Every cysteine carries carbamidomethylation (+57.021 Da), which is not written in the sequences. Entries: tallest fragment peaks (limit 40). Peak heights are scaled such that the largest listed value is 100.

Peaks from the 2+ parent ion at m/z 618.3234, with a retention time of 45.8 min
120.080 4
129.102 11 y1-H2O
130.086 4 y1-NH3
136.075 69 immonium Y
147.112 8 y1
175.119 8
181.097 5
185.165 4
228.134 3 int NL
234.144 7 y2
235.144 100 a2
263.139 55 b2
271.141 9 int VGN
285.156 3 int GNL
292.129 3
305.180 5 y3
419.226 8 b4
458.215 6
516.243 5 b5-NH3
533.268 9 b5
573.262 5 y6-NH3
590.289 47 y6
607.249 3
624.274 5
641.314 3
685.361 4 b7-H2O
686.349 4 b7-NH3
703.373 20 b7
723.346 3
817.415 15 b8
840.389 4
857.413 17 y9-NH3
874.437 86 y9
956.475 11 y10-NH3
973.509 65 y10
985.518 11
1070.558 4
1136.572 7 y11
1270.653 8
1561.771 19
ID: VYVGNLGNNASK, probability 99%
Chemical formula: C53H86N16O18
Calculated monoisotopic mass: 1234.6306 Da
Precursor mass error: +1.3 ppm
Share of listed intensity explained: 87%
Bonds covered: 11 of 11
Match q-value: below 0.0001
Precursor neutral mass: 1234.632 Da

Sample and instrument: Conditions of this sample: organism: Cuerna striata; material: spermatostyles (pooled from several males); extract: SDS-PAGE gel slice, in-gel tryptic digest; fraction: gel slice 4. The protein sample was treated with trypsin for digestion. Recorded on Orbitrap Fusion Lumos.